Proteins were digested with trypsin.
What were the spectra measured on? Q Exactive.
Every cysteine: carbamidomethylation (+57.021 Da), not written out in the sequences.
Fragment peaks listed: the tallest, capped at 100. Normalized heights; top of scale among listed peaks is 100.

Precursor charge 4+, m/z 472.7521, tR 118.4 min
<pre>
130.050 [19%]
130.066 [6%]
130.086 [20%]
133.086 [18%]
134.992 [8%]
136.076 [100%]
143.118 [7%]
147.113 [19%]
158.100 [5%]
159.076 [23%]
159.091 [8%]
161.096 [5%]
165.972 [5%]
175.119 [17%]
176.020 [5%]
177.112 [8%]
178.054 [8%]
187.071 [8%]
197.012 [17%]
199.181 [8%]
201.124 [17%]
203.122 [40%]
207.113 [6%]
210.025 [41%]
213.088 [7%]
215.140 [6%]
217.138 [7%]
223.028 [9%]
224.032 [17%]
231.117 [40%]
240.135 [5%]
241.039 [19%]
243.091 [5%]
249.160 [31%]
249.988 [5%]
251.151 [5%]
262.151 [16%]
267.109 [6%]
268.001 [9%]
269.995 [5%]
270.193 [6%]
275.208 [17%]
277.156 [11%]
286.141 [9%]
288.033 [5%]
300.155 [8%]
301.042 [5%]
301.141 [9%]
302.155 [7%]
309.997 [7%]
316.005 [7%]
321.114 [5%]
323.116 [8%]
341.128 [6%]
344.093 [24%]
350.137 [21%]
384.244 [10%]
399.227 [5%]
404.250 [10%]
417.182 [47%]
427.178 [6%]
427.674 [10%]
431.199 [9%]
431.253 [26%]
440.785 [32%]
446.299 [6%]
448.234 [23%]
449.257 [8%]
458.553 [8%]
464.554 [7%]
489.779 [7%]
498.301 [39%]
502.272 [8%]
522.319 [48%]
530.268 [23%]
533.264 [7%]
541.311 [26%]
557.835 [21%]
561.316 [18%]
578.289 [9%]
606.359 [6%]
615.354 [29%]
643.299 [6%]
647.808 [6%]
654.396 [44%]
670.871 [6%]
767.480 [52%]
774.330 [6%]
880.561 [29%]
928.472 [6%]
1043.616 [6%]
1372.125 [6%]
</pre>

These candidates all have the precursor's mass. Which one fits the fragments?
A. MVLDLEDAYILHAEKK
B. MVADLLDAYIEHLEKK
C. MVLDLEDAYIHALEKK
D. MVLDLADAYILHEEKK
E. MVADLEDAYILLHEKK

MVADLEDAYILLHEKK, labeled E. Matched b and y fragment ions: 4 for A, 8 for B, 4 for C, 4 for D and 18 for E.

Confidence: 0.99
Assignments: 130.09 = y(1)-NH3 | 136.08 = Y immonium | 147.11 = y(1) | 159.08 = internal-AD-CO | 187.07 = internal-AD | 203.12 = a(2) | 231.12 = b(2) | 249.16 = internal-YI-CO | 251.15 = internal-LH | 262.15 = y(4)-H2O 2+ | 267.11 = internal-HE | 275.21 = y(2) | 277.16 = internal-YI | 286.14 = internal-VAD | 300.16 = internal-ADL | 302.16 = b(3) | 350.14 = internal-DAY | 384.24 = y(6) 2+ | 399.23 = internal-VADL | 404.25 = y(3) | 417.18 = b(4) | 440.79 = y(7) 2+ | 502.27 = a(5) | 522.32 = y(8) 2+ | 530.27 = b(5) | 541.31 = y(4) | 557.84 = y(9) 2+ | 615.35 = y(10) 2+ | 654.40 = y(5) | 670.87 = y(11)-H2O 2+ | 767.48 = y(6) | 774.33 = b(7) | 880.56 = y(7) | 1043.62 = y(8)